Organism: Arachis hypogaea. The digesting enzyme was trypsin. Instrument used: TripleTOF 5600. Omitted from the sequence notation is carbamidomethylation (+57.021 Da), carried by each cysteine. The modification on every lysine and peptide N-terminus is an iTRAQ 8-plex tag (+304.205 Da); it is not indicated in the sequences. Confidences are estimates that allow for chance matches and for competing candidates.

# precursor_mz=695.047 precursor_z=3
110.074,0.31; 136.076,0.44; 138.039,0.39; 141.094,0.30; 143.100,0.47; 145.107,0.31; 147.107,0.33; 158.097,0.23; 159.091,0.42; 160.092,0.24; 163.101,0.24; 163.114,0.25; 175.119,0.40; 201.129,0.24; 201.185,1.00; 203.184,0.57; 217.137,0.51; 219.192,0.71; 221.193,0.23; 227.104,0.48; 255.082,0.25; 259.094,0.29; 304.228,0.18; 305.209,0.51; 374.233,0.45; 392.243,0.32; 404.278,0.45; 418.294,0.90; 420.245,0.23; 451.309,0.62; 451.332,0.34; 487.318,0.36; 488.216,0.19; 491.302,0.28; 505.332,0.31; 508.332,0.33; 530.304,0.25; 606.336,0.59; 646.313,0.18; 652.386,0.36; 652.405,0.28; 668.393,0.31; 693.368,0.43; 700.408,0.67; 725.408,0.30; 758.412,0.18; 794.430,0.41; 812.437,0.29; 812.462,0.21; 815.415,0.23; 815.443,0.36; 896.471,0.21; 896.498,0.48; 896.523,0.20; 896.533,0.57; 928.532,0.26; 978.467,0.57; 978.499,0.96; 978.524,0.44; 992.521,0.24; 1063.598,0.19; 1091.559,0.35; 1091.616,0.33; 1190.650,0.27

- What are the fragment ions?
  175.119: y1 +R, 530.304: y4 +QVQ, 700.408: y6 +GI, 815.443: y7 +N[Deamidated], 928.532: y8 +L, 418.294: b1 +L, 505.332: b2 +S, 668.393: b3 +Y, 725.408: b4 +G, 812.437: b5 +S, 487.318: b2-H2O, 794.430: b5-H2O, 136.076: imm Y

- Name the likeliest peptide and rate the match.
  1) LSYGSITELN[Deamidated]GIQVQR, 0.98

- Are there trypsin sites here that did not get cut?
  Zero missed sites.

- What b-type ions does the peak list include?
  b1, b2, b3, b4 and b5.

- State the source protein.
  Uncharacterized protein (Ahy_B03g061733, A0A444ZRP5), residues 90 to 105; the same sequence is also encoded elsewhere (other genes: 1).

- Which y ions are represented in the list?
  y1, y4, y6, y7 and y8.